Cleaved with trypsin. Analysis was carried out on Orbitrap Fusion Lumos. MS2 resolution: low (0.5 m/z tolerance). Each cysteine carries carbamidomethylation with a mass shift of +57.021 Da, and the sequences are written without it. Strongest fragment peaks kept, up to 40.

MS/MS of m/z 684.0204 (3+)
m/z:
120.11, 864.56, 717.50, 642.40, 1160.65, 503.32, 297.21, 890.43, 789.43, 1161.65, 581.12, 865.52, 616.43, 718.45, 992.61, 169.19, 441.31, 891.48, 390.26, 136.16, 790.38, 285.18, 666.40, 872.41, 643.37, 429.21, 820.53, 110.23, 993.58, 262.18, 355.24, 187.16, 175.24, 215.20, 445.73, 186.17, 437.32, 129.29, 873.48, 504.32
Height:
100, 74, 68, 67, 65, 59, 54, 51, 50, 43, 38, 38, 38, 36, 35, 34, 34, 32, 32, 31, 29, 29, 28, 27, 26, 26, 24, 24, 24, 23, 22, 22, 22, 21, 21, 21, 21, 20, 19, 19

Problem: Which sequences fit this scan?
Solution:
#1 HFGVSNFTPAQFTLLQSR (confidence 0.99)

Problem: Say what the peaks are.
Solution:
- imm F, 120.11
- y7, 864.56
- y6, 717.50
- b6, 642.40
- y10, 1160.65
- y4, 503.32
- b8, 890.43
- b7, 789.43
- y10+i, 1161.65
- y10²⁺, 581.12
- y7+i, 865.52
- y5, 616.43
- y6+i, 718.45
- y8, 992.61
- b4, 441.31
- b8+i, 891.48
- y3, 390.26
- b7+i, 790.38
- b2, 285.18
- b8-H2O, 872.41
- b6+i, 643.37
- y8+i, 993.58
- y2, 262.18
- y1, 175.24
- b8²⁺, 445.73
- y4+i, 504.32

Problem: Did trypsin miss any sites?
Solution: No missed cleavages.

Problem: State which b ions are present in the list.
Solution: b2, b4, b6, b7 and b8.

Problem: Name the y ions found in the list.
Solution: y1, y2, y3, y4, y5, y6, y7, y8 and y10.